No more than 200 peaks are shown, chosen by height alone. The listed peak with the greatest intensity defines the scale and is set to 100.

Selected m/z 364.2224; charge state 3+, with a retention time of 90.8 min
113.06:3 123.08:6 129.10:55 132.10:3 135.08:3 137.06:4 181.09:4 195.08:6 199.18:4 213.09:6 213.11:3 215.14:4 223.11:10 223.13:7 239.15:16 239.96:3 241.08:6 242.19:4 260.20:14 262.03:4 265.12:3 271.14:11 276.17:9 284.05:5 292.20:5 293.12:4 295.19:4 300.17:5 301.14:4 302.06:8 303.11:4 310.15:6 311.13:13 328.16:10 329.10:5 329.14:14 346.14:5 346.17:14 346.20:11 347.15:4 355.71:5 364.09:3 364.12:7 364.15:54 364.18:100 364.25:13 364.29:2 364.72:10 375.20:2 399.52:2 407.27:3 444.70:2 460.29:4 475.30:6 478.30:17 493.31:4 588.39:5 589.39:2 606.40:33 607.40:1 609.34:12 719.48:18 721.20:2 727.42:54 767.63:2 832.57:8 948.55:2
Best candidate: EEILKAFKL
Conf.: 99%
Molecular formula: C52H87N11O14 | Theoretical neutral mass: 1089.6434 Da | Mass error: +1.8 ppm | Share of listed intensity explained: 18% | Cleavages seen: 7 of 8 | Measured neutral mass: 1089.645 Da
Annotation: 132.10 = y1, 260.20 = y2, 407.27 = y3, 478.30 = y4, 606.40 = y5, 719.48 = y6, 832.57 = y7, 242.19 = y2-H2O, 460.29 = y4-H2O, 295.19 = y5-NH3^2, 241.08 = b2-H2O, 475.30 = internal KAFK, 607.40 = y5 isotope

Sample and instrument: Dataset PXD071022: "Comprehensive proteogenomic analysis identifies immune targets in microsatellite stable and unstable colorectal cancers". This one is from Homo sapiens. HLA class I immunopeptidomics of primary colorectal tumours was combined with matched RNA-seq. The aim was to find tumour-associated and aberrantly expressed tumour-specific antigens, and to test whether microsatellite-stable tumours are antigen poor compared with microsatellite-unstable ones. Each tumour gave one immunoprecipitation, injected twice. Sample conditions: material: primary tumor tissue (sigmoid colon); clinical group: colon adenocarcinoma; extract: HLA class I peptides (W6/32 immunoprecipitation). No protease was added before measurement. MS instrument: Orbitrap Ascend.